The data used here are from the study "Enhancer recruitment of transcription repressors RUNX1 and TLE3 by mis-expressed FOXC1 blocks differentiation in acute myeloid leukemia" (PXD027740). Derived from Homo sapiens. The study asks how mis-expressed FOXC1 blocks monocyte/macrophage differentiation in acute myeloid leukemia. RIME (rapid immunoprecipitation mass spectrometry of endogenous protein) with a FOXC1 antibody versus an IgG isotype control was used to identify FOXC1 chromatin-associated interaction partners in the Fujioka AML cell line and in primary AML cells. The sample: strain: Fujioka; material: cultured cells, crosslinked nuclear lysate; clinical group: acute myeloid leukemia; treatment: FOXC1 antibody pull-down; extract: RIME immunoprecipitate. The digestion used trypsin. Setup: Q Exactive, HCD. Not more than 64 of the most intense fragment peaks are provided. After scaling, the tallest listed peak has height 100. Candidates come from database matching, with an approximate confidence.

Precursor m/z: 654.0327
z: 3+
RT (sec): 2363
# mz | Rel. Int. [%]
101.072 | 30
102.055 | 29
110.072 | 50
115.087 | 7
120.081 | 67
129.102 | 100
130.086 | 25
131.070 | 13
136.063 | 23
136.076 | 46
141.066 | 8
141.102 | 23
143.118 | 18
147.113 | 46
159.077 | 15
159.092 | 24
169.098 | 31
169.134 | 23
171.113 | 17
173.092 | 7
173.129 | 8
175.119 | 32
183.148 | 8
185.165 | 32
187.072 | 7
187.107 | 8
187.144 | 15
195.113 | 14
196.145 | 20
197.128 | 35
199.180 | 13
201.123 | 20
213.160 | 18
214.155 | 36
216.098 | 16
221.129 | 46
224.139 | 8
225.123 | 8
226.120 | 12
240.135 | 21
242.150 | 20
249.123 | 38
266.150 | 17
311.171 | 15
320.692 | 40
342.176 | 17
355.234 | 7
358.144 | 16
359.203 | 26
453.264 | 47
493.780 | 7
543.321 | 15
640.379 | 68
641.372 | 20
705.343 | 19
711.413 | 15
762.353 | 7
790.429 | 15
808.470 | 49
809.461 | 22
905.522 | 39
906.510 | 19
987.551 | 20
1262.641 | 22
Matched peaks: 175.119 = y1 +R, 359.203 = y3 +PS, 543.321 = y5 +AI, 640.379 = y6 +P, 320.692 = y6(2+), 711.413 = y7 +A, 808.470 = y8 +P, 905.522 = y9 +P, 453.264 = y9(2+), 1262.641 = y12 +PME, 242.150 = b2 +QL, 355.234 = b3 +L, 342.176 = y3-NH3, 224.139 = b2-H2O, 225.123 = b2-NH3, 101.072 = a1, 214.155 = a2, 240.135 = internal APA, 266.150 = internal PPA, 358.144 = internal PME, 102.055 = immonium E
Ranking: {"QLLSQKPMEPPAPAIPSR": "very strong"}
PTMs: none
Chemical formula: C87H146N24O25S
Theoretical neutral mass: 1959.0612 Da
Precursor error: +7.7 ppm
Explained intensity: 36%
Cleavages seen: 10 of 17
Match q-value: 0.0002
Protein: Transcriptional-regulating factor 1 (TRERF1, Q96PN7)
Order not shown by the fragments: Q1-L2, S4-K6, P7-E9, A14-I15, P16-S17